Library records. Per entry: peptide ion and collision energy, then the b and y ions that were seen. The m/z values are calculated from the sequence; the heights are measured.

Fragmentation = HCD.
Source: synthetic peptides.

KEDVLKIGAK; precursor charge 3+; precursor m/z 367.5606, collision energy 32
> (147.113, 68) (y1)
> (218.150, 25) (y2)
> (258.145, 12) (b2)
> (258.679, 3) (y5^2)
> (275.171, 100) (y3)
> (315.221, 3) (y6^2)
> (364.755, 5) (y7^2)
> (373.172, 18) (b3)
> (388.255, 83) (y4)
> (422.269, 3) (y8^2)
> (472.240, 18) (b4)
> (477.785, 10) (b9^2)
> (486.790, 5) (y9^2)
> (516.350, 45) (y5)
> (585.324, 15) (b5)
> (629.434, 28) (y6)
> (713.419, 3) (b6)
> (728.503, 5) (y7)
> (843.530, 5) (y8)

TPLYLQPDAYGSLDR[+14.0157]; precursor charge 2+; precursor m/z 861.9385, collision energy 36
> (189.135, 33) (y1)
> (199.108, 19) (b2)
> (304.162, 2) (y2)
> (312.192, 44) (b3)
> (417.246, 2) (y3)
> (475.255, 25) (b4)
> (561.299, 8) (y5)
> (588.339, 9) (b5)
> (716.398, 2) (b6)
> (724.362, 7) (y6)
> (795.400, 46) (y7)
> (910.427, 7) (y8)
> (1007.479, 100) (y9)
> (1135.538, 21) (y10)
> (1248.622, 26) (y11)
> (1411.685, 12) (y12)
> (1524.769, 5) (y13)

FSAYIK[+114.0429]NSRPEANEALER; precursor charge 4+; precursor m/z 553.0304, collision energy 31
> (175.119, 30) (y1)
> (209.126, 5) (y3^2)
> (235.108, 36) (b2)
> (244.645, 3) (y4^2)
> (304.162, 41) (y2)
> (306.145, 16) (b3)
> (417.246, 100) (y3)
> (469.208, 16) (b4)
> (488.283, 81) (y4)
> (543.276, 8) (y13^3)
> (580.971, 10) (y14^3)
> (582.292, 5) (b5)
> (592.805, 4) (y10^2)
> (617.325, 28) (y5)
> (635.326, 9) (y15^3)
> (635.987, 8) (b16^3)
> (636.321, 18) (y11^2)
> (659.005, 4) (y16^3)
> (693.342, 59) (y12^2)
> (704.354, 4) (b11^2)
> (731.368, 13) (y6)
> (739.873, 8) (b12^2)
> (796.894, 16) (b13^2)
> (802.405, 5) (y7)
> (814.411, 44) (y13^2)
> (861.416, 8) (b14^2)
> (870.953, 22) (y14^2)
> (952.485, 11) (y15^2)
> (953.476, 5) (b16^2)
> (1028.501, 8) (y9)
> (1181.606, 7) (b9)

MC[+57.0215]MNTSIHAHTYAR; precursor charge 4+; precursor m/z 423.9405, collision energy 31
> (175.119, 18) (y1)
> (246.156, 18) (y2)
> (285.812, 4) (y7^3)
> (292.078, 41) (b2)
> (324.167, 4) (y5^2)
> (359.685, 17) (y6^2)
> (409.219, 29) (y3)
> (423.119, 4) (b3)
> (424.214, 24) (y11^3)
> (428.215, 100) (y7^2)
> (484.757, 20) (y8^2)
> (510.267, 42) (y4)
> (528.273, 39) (y9^2)
> (578.797, 39) (y10^2)
> (635.818, 54) (y11^2)
> (647.326, 62) (y5)
> (701.338, 15) (y12^2)
> (718.363, 71) (y6)
> (855.422, 37) (y7)
> (1055.538, 6) (y9)

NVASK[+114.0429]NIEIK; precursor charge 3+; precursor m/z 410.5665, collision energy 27
> (147.113, 100) (y1)
> (214.119, 42) (b2)
> (260.197, 71) (y2)
> (285.156, 9) (b3)
> (389.239, 84) (y3)
> (429.756, 20) (y6^2)
> (473.272, 56) (y7^2)
> (502.324, 37) (y4)
> (508.790, 48) (y8^2)
> (558.325, 54) (y9^2)
> (616.366, 66) (y5)
> (728.369, 14) (b6)
> (858.504, 19) (y6)
> (945.536, 11) (y7)

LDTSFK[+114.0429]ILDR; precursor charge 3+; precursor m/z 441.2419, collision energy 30
> (175.119, 37) (y1)
> (202.119, 2) (y3^2)
> (229.118, 30) (b2)
> (258.661, 3) (y4^2)
> (290.146, 37) (y2)
> (330.166, 4) (b3)
> (379.730, 15) (y5^2)
> (403.230, 94) (y3)
> (417.198, 2) (b4)
> (453.264, 18) (y6^2)
> (496.780, 11) (y7^2)
> (516.314, 100) (y4)
> (547.304, 6) (y8^2)
> (564.266, 5) (b5)
> (604.817, 6) (y9^2)
> (758.452, 35) (y5)
> (806.404, 8) (b6)
> (905.520, 16) (y6)
> (992.552, 17) (y7)

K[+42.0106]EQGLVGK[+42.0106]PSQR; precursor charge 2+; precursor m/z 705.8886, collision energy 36
> (175.119, 14) (y1)
> (300.155, 31) (b2)
> (390.210, 2) (y3)
> (428.214, 17) (b3)
> (485.235, 9) (b4)
> (487.262, 82) (y4)
> (598.320, 2) (b5)
> (657.368, 12) (y5)
> (697.388, 4) (b6)
> (714.389, 100) (y6)
> (813.458, 71) (y7)
> (926.542, 23) (y8)
> (983.563, 60) (y9)
> (1111.622, 53) (y10)
> (1240.664, 13) (y11)

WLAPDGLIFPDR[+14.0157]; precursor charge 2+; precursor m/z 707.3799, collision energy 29
> (189.135, 11) (y1)
> (300.171, 60) (b2)
> (371.208, 19) (b3)
> (401.214, 14) (y3)
> (522.280, 29) (y9^2)
> (548.283, 25) (y4)
> (557.798, 34) (y10^2)
> (661.367, 23) (y5)
> (774.451, 3) (y6)
> (831.472, 20) (y7)
> (946.499, 11) (y8)
> (1043.552, 100) (y9)
> (1114.589, 45) (y10)
> (1227.673, 7) (y11)

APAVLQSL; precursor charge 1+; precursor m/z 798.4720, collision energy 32
> (132.102, 6) (y1)
> (169.097, 44) (b2)
> (219.134, 4) (y2)
> (240.134, 80) (b3)
> (339.203, 100) (b4)
> (347.193, 13) (y3)
> (452.287, 57) (b5)
> (460.277, 8) (y4)
> (559.345, 3) (y5)
> (580.345, 31) (b6)
> (667.377, 9) (b7)
> (727.435, 6) (y7)

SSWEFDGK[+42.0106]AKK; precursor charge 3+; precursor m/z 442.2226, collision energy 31
> (147.113, 32) (y1)
> (175.071, 43) (b2)
> (258.679, 2) (y4^2)
> (275.208, 18) (y2)
> (287.190, 33) (y5^2)
> (344.703, 11) (y6^2)
> (346.245, 26) (y3)
> (361.151, 2) (b3)
> (418.237, 38) (y7^2)
> (482.759, 28) (y8^2)
> (516.350, 10) (y4)
> (573.372, 71) (y5)
> (575.798, 29) (y9^2)
> (619.314, 10) (y10^2)
> (688.399, 63) (y6)
> (835.467, 100) (y7)
> (964.510, 58) (y8)